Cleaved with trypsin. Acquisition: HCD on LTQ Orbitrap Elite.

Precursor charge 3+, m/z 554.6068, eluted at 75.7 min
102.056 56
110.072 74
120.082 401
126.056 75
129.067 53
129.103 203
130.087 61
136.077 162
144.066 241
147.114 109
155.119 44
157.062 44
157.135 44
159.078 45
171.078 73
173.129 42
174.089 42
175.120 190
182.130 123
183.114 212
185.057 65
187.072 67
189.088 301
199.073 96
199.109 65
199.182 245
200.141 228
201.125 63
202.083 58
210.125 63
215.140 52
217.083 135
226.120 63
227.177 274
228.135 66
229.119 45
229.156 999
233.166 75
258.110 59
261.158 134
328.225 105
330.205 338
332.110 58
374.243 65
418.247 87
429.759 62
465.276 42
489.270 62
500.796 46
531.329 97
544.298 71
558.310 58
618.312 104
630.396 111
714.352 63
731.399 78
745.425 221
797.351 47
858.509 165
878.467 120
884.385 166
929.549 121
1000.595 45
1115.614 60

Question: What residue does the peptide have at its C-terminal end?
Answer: Arginine [R].

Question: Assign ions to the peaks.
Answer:
- y1+, 175.120
- y3+, 418.247
- y4+, 531.329
- y5+, 630.396
- y6+, 745.425
- y7+, 858.509
- y7++, 429.759
- y8+, 929.549
- y8++, 465.276
- y9++, 500.796
- y10+, 1115.614
- y10++, 558.310
- b2+, 217.083
- b2-H2O+, 199.073
- a2+, 189.088
- internal-DAA, 258.110
- internal-SED, 332.110
- Imm-E, 102.056

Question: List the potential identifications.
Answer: DTNSEDAALDVIKDR (0.99)

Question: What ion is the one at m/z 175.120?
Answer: The ion observed at m/z 175.120 is y1+. It represents the last residue (R), charge 1+.

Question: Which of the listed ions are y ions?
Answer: y1, y3, y4, y5, y6, y7, y8, y9 and y10.

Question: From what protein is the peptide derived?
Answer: Lon protease homolog, mitochondrial (PIM1, Q5A6N1), residues 233 to 247.